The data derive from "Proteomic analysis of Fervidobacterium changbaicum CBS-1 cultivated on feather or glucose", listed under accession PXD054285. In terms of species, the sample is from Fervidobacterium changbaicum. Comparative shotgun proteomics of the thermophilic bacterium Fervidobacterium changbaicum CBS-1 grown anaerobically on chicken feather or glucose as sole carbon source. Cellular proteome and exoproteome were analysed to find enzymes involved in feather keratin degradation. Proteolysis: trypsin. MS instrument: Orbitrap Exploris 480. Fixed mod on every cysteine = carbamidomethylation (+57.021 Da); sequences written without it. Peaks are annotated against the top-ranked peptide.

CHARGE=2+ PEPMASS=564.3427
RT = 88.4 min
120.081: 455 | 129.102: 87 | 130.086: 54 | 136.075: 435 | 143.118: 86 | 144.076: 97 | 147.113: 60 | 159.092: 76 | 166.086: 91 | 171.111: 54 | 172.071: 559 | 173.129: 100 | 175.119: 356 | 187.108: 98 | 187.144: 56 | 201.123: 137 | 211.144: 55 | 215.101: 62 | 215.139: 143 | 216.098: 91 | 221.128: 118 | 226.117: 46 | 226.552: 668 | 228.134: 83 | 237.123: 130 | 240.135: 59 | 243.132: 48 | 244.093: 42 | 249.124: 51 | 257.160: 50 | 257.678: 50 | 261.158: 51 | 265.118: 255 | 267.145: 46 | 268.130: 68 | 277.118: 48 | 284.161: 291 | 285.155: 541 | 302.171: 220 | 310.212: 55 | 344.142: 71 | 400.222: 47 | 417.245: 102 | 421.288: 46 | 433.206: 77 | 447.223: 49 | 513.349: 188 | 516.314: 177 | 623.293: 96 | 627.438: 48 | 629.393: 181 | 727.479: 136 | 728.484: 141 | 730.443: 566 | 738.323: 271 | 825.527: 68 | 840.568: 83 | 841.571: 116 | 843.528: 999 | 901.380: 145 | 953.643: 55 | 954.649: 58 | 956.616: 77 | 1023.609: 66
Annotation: 175.119 (y(1) +R) | 417.245 (y(3) +LE) | 516.314 (y(4) +V) | 629.393 (y(5) +L) | 730.443 (y(6) +T) | 843.528 (y(7) +L) | 956.616 (y(8) +I) | 172.071 (b(2) +NG) | 285.155 (b(3) +I) | 400.222 (y(3)-NH3) | 267.145 (b(3)-H2O) | 268.130 (b(3)-NH3) | 144.076 (a(2)) | 257.160 (a(3))
Match: NGILTLVLER
Estimated confidence: 99%
PTMs: none
Chemical formula: C50H90N14O15
Theoretical neutral mass: 1126.6710 Da
Precursor mass error: -0.1 ppm
Explained intensity: 39%
Bond coverage: 7 of 9
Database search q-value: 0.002
From protein: Adenosyl-chloride synthase (CBS1_01170, A0ABX5QPW5)
Position in protein: 90-99
Termini: one end was not made by the enzyme
Stretches of unproven order: N1-G2, L8-E9